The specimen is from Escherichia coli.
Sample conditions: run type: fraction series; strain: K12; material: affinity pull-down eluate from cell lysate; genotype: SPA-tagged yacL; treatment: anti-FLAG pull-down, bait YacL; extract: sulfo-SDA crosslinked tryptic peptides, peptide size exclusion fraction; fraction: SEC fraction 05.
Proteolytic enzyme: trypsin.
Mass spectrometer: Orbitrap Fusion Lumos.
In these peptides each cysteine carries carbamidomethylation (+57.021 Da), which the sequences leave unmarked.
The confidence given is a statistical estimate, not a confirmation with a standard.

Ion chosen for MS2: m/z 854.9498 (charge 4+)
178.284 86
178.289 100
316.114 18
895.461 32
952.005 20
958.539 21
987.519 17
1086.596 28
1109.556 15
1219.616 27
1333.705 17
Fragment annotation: y10 (1219.616), y16++ (895.461), y17++ (952.005), y18++ (987.519), y20++ (1109.556), b9 (958.539), b10 (1086.596), int DEA (316.114)
Proposed sequence: KLTGLCTLAQLDEALATADVLVM[+15.9949]LVDHSQFK (toss-up)